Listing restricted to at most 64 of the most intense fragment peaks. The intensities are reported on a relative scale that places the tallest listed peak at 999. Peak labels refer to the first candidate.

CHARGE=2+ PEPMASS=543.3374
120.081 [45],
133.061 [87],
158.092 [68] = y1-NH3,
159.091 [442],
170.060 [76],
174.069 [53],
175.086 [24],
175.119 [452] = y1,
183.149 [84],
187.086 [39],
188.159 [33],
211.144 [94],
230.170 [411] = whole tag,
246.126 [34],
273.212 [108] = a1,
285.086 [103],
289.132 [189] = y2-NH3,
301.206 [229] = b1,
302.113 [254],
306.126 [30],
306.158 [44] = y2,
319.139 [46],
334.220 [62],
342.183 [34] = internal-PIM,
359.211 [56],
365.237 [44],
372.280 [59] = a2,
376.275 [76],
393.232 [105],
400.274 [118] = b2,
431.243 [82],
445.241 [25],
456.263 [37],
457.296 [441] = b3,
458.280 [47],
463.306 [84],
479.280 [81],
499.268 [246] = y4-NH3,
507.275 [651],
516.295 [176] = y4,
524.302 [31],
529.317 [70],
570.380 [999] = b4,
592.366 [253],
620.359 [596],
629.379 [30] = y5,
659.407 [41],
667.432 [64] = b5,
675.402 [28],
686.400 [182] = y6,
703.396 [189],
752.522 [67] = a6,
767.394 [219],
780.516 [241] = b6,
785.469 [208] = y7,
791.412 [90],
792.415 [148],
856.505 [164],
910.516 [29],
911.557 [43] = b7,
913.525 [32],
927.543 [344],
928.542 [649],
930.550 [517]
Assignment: [+229.1629]-AVGIPIMR (confidence 99%)
Molecular formula: C46[13C]4H89N12[15N]O11S
Precursor mass error: -2.5 ppm
Intensity explained: 42%

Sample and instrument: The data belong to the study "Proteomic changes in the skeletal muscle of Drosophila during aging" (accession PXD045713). The material is from Drosophila melanogaster. Conditions of this sample: run type: fraction series; strain: w1118; material: thorax (skeletal muscle), male; mixed conditions: age 1 week and 8 weeks; fraction: 5. The proteins had been digested by trypsin. Peptides were fragmented with HCD and the spectra were recorded on Orbitrap Fusion.